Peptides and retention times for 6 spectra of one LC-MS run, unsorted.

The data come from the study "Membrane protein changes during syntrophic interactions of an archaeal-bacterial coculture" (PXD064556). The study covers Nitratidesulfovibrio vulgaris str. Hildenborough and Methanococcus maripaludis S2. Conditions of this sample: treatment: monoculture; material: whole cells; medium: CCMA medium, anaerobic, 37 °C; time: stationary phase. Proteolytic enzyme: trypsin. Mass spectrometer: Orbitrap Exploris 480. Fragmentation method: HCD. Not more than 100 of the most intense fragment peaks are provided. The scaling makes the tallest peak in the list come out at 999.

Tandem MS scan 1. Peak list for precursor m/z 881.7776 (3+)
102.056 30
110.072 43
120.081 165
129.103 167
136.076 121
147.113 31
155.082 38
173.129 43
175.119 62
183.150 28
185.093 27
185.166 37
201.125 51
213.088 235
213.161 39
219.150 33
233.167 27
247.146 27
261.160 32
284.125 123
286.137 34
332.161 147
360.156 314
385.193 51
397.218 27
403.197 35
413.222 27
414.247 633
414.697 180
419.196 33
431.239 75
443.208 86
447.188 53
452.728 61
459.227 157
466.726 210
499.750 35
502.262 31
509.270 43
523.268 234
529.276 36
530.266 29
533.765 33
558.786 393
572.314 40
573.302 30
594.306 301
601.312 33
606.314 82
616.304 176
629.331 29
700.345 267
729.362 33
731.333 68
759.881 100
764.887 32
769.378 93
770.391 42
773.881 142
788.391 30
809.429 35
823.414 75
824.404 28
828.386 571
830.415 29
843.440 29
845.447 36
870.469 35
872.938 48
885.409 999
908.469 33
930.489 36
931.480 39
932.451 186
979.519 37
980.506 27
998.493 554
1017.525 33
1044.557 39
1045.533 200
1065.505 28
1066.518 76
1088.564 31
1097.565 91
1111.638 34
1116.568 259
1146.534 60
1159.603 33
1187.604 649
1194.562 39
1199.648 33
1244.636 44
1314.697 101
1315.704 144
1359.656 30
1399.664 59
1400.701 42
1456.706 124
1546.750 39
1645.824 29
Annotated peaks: 175.119 y1 +R, 414.247 y4 +PAA, 529.276 y5 +D, 616.304 y6 +S, 731.333 y7 +D, 828.386 y8 +P, 414.697 y8 2+, 885.409 y9 +G, 443.208 y9 2+, 998.493 y10 +L, 499.750 y10 2+, 1097.565 y11 +V, 1244.636 y12 +F, 1359.656 y13 +D, 1456.706 y14 +P, 606.314 b5, 769.378 b6 +Y, 385.193 b6 2+, 932.451 b7 +Y, 466.726 b7 2+, 1045.533 b8 +L, 523.268 b8 2+, 1116.568 b9 +A, 558.786 b9 2+, 1187.604 b10 +A, 594.306 b10 2+, 700.345 b12 2+ +PD, 1546.750 b13 +F, 773.881 b13 2+, 1645.824 b14 +V, 823.414 b14 2+, 908.469 b16 2+ +LG, 397.218 y4-NH3, 1088.564 a9, 1159.603 a10, 155.082 int. GP, 185.093 int. PD-CO, 185.166 int. VL-CO, 213.088 int. PD, 213.161 int. VL, 219.150 int. FV-CO, 247.146 int. FV, 284.125 int. APD, 360.156 int. PDF, 459.227 int. PDFV, 572.314 int. PDFVL, 629.331 int. PDFVLG, 110.072 imm H, 120.081 imm F, 136.076 imm Y
Plausible peptides:
  HALHFYYLAAPDFVLGPDSDPAAR | 99%
tR = 37.1 min

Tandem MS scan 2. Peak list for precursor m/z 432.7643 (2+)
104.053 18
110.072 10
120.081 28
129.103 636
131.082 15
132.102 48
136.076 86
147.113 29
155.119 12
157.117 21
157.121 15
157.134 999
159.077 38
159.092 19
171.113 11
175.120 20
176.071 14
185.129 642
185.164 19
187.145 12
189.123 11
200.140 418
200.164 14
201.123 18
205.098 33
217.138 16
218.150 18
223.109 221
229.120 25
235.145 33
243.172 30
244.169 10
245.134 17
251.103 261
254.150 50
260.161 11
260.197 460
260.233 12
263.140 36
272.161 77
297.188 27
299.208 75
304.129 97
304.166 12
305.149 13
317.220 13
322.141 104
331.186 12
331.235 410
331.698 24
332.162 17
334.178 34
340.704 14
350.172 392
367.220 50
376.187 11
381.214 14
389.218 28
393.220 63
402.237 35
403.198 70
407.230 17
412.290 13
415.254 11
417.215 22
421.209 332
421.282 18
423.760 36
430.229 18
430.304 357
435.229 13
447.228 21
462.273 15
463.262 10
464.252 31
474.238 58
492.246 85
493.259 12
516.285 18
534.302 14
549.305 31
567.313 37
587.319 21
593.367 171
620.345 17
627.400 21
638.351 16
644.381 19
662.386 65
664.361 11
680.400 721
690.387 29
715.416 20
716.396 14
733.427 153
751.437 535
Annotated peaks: 132.102 y1 +L, 260.197 y2 +K, 331.235 y3 +A, 430.304 y4 +V, 593.367 y5 +Y, 297.188 y5 2+, 680.400 y6 +S, 340.704 y6 2+, 751.437 y7 +A, 185.129 b2 +LA, 272.161 b3 +S, 435.229 b4 +Y, 733.427 b7 +VAK, 367.220 b7 2+, 243.172 y2-NH3, 412.290 y4-H2O, 662.386 y6-H2O, 331.698 y6-H2O 2+, 254.150 b3-H2O, 417.215 b4-H2O, 516.285 b5-H2O, 587.319 b6-H2O, 715.416 b7-H2O, 716.396 b7-NH3, 157.134 a2, 244.169 a3, 407.230 a4, 423.760 p-H2O 2+, 131.082 int. AS-CO, 159.077 int. AS, 171.113 int. VA, 200.140 int. AK, 223.109 int. SY-CO, 235.145 int. YV-CO, 251.103 int. SY, 263.140 int. YV, 299.208 int. VAK, 304.129 int. ASY-H2O, 322.141 int. ASY, 332.162 int. SYV-H2O, 334.178 int. YVA, 350.172 int. SYV, 421.209 int. ASYV, 462.273 int. YVAK, 136.076 imm Y
Plausible peptides:
  LASYVAKL | 99%
tR = 23.8 min

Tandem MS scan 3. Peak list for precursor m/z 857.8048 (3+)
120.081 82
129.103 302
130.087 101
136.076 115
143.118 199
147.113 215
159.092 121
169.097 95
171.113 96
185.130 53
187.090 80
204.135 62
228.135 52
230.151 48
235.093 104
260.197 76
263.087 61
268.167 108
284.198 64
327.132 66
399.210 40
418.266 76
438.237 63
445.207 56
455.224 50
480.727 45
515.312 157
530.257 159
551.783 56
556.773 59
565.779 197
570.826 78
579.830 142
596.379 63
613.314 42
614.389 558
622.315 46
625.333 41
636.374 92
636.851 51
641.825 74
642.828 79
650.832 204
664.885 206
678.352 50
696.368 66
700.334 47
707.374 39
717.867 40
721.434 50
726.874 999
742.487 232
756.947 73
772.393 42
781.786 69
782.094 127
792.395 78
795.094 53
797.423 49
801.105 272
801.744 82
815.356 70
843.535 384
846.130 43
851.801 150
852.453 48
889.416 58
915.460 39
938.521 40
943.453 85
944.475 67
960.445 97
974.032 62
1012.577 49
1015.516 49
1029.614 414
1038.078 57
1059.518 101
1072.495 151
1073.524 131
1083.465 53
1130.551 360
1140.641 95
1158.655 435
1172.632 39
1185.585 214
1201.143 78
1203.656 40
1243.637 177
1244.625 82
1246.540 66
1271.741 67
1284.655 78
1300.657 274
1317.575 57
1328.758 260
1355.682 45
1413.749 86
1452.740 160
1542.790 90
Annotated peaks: 147.113 y1 +K, 260.197 y2 +I, 418.266 y4 +GT, 614.389 y6 +PV, 742.487 y7 +K, 843.535 y8 +T, 1029.614 y9 +W, 515.312 y9 2+, 1158.655 y10 +E, 579.830 y10 2+, 1271.741 y11 +I, 636.374 y11 2+, 1328.758 y12 +G, 664.885 y12 2+, 721.434 y13 2+ +L, 756.947 y14 2+ +A, 938.521 y17 2+ +TFD, 974.032 y18 2+ +A, 1038.078 y19 2+ +K, 1172.632 y22 2+ +PGD, 782.094 y22 3+, 1201.143 y23 2+ +G, 801.105 y23 3+, 171.113 b2 +GI, 228.135 b3 +G, 625.333 b7, 696.368 b8 +A, 797.423 b9 +T, 399.210 b9 2+, 944.475 b10 +F, 1059.518 b11 +D, 530.257 b11 2+, 1130.551 b12 +A, 565.779 b12 2+, 1243.637 b13 +L, 622.315 b13 2+, 1300.657 b14 +G, 650.832 b14 2+, 1413.749 b15 +I, 707.374 b15 2+, 1542.790 b16 +E, 915.460 b18 2+ +WT, 129.103 y1-H2O, 130.087 y1-NH3, 596.379 y6-H2O, 1012.577 y9-NH3, 1140.641 y10-H2O, 570.826 y10-H2O 2+, 678.352 b8-H2O, 556.773 b12-H2O 2+, 613.314 b13-H2O 2+, 641.825 b14-H2O 2+, 143.118 a2, 851.801 p-H2O 3+, 185.130 int. AL, 230.151 int. TK, 268.167 int. IGP, 284.198 int. LGI, 327.132 int. GPGD, 120.081 imm F, 159.092 imm W
Plausible peptides:
  GIGPGDKATFDALGIEWTKPVGTIK | 99%
tR = 34.1 min

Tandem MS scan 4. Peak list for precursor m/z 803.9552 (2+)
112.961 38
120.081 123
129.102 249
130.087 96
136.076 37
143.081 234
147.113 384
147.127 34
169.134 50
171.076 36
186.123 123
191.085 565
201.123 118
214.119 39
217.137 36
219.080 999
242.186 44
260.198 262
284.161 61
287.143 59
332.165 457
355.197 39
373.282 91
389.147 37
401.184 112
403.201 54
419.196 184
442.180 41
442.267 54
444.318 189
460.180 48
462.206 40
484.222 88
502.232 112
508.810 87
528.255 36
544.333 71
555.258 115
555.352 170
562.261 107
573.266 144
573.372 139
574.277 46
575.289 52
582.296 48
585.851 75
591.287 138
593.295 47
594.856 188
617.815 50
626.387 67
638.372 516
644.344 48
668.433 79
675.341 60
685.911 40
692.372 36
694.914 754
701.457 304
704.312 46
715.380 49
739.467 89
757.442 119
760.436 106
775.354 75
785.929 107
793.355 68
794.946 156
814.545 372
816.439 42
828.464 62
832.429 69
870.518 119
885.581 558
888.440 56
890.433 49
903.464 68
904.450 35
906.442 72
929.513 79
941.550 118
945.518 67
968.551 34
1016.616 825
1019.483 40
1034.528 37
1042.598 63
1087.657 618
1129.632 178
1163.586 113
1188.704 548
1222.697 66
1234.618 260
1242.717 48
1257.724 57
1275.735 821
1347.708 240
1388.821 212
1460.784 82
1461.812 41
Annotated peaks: 147.113 y1 +K, 260.198 y2 +I, 373.282 y3 +L, 444.318 y4 +A, 701.457 y6 +KE, 814.545 y7 +L, 885.581 y8 +A, 1016.616 y9 +M, 508.810 y9 2+, 1087.657 y10 +A, 544.333 y10 2+, 1188.704 y11 +T, 594.856 y11 2+, 1275.735 y12 +S, 638.372 y12 2+, 1388.821 y13 +L, 694.914 y13 2+, 760.436 y14 2+ +M, 219.080 b2 +SM, 332.165 b3 +L, 419.196 b4 +S, 591.287 b6 +TA, 793.355 b8 +MA, 906.442 b9 +L, 1034.528 b10 +K, 1163.586 b11 +E, 582.296 b11 2+, 1234.618 b12 +A, 617.815 b12 2+, 1347.708 b13 +L, 1460.784 b14 +I, 129.102 y1-H2O, 130.087 y1-NH3, 242.186 y2-H2O, 555.352 y5-H2O, 585.851 y11-H2O 2+, 1257.724 y12-H2O, 685.911 y13-H2O 2+, 401.184 b4-H2O, 502.232 b5-H2O, 573.266 b6-H2O, 704.312 b7-H2O, 775.354 b8-H2O, 888.440 b9-H2O, 191.085 a2, 794.946 p-H2O 2+, 201.123 int. LS, 442.267 int. ALKE
Plausible peptides:
  SMLSTAMALKEALIK | 99%
tR = 41.7 min

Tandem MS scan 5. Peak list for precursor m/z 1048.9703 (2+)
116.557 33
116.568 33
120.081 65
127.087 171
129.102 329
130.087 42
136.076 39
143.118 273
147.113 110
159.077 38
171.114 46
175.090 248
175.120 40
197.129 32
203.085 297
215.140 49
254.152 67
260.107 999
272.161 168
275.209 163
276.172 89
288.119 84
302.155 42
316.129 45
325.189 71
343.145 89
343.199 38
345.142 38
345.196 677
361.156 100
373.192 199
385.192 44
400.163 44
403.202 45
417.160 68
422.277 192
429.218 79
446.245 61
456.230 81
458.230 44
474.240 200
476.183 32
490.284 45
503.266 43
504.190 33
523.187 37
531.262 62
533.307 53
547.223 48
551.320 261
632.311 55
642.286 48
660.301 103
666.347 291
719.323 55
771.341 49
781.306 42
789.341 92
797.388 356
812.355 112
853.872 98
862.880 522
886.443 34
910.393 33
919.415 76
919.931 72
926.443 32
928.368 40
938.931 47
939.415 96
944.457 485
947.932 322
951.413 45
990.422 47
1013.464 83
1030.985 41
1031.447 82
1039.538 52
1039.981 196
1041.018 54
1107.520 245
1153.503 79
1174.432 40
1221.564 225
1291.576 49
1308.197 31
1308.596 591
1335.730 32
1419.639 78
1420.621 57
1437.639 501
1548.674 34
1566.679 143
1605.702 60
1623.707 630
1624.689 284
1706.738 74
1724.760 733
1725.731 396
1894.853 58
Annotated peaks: 147.113 y1 +K, 275.209 y2 +K, 422.277 y3 +F, 551.320 y4 +E, 666.347 y5 +D, 797.388 y6 +M, 944.457 y7 +F, 1107.520 y8 +Y, 1221.564 y9 +N, 1308.596 y10 +S, 1437.639 y11 +E, 719.323 y11 2+, 1566.679 y12 +E, 1623.707 y13 +G, 812.355 y13 2+, 1724.760 y14 +T, 862.880 y14 2+, 919.415 y15 2+ +I, 1894.853 y16 +G, 947.932 y16 2+, 203.085 b2 +AM, 260.107 b3 +G, 373.192 b4 +I, 474.240 b5 +T, 531.262 b6 +G, 660.301 b7 +E, 789.341 b8 +E, 990.422 b10 +SN, 129.102 y1-H2O, 130.087 y1-NH3, 533.307 y4-H2O, 926.443 y7-H2O, 1291.576 y10-NH3, 1419.639 y11-H2O, 1420.621 y11-NH3, 1548.674 y12-H2O, 1605.702 y13-H2O, 1706.738 y14-H2O, 853.872 y14-H2O 2+, 938.931 y16-H2O 2+, 939.415 y16-NH3 2+, 456.230 b5-H2O, 771.341 b8-H2O, 175.090 a2, 345.196 a4, 446.245 a5, 503.266 a6, 632.311 a7, 143.118 int. GI-CO, 159.077 int. TG, 171.114 int. GI, 197.129 int. IT-H2O, 215.140 int. IT, 254.152 int. GIT-H2O, 272.161 int. GIT, 276.172 int. FK, 288.119 int. TGE, 302.155 int. MGI, 403.202 int. MGIT, 417.160 int. TGEE, 523.187 int. FMDE, 120.081 imm F, 136.076 imm Y
Plausible peptides:
  AMGITGEESNYFMDEFKK | 99%
tR = 33.1 min

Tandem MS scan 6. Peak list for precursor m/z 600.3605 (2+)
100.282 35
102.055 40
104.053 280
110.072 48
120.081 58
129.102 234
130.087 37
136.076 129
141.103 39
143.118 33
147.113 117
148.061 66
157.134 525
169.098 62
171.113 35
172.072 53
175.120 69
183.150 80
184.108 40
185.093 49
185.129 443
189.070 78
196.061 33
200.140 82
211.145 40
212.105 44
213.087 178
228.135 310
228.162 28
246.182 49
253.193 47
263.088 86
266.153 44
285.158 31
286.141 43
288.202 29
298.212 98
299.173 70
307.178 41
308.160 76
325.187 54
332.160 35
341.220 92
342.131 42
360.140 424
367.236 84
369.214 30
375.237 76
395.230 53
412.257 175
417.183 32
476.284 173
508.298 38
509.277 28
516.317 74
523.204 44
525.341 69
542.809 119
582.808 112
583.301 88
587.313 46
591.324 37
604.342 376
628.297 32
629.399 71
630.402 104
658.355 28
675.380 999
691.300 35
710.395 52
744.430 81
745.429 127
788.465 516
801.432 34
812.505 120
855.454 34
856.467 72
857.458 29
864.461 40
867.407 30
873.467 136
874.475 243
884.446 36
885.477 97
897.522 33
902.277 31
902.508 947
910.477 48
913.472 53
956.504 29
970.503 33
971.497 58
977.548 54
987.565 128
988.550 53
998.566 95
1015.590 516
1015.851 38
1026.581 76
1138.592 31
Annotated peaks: 175.120 y1 +R, 288.202 y2 +L, 375.237 y3 +S, 476.284 y4 +T, 604.342 y5 +Q, 675.380 y6 +A, 788.465 y7 +L, 902.508 y8 +N, 1015.590 y9 +I, 508.298 y9 2+, 185.129 b2 +AI, 298.212 b3 +I, 412.257 b4 +N, 525.341 b5 +L, 587.313 y5-NH3, 658.355 y6-NH3, 885.477 y8-NH3, 998.566 y9-NH3, 395.230 b4-NH3, 157.134 a2, 200.140 int. IN-CO, 228.135 int. IN, 299.173 int. NLA, 341.220 int. IIN
Plausible peptides:
  AIINLAQTSLR | 99%
tR = 29.1 min